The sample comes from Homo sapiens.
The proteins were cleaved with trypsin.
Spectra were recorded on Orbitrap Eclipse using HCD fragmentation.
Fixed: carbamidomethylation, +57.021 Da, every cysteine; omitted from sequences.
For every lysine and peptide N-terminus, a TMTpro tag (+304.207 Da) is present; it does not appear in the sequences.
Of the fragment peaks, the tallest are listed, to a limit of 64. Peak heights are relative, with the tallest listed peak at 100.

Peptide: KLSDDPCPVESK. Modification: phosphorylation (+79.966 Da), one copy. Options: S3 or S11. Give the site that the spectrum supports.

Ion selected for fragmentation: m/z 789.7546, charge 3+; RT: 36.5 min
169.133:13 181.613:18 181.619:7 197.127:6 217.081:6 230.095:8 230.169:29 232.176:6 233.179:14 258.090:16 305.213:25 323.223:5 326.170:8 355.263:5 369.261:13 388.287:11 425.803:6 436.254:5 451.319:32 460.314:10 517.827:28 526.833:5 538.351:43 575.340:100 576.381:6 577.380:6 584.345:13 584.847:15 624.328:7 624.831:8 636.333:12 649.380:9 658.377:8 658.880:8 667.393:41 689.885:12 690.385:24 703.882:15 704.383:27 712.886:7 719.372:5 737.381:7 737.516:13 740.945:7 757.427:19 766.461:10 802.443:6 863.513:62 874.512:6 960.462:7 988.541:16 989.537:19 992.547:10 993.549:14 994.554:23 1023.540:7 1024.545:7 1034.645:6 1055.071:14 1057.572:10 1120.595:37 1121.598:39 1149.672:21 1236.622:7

Site assignment: S3 (KLS[Phospho]DDPCPVESK). y2 at 538.351, y3 at 667.393 and y5 at 863.513: consistent with S3, not with S11.

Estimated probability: 99%
Explained peaks:
169.133  int. PV-CO
197.127  int. PV
217.081  int. ES
230.095  int. PC-CO
258.090  int. PC
305.213  cleaved tag
326.170  int. PVE
369.261  b1++
425.803  b2++
451.319  y1
460.314  b3-H3PO4++
517.827  b4-H3PO4++
538.351  y2
575.340  b5-H3PO4++
624.328  b5++
624.831  b5++ isotope
649.380  y3-H2O
667.393  y3
703.882  b7-H3PO4++
737.516  b1
766.461  y4
863.513  y5
1023.540  y6
1024.545  y6 isotope
1034.645  b4-H3PO4
1120.595  y7
1121.598  y7 isotope
1149.672  b5-H3PO4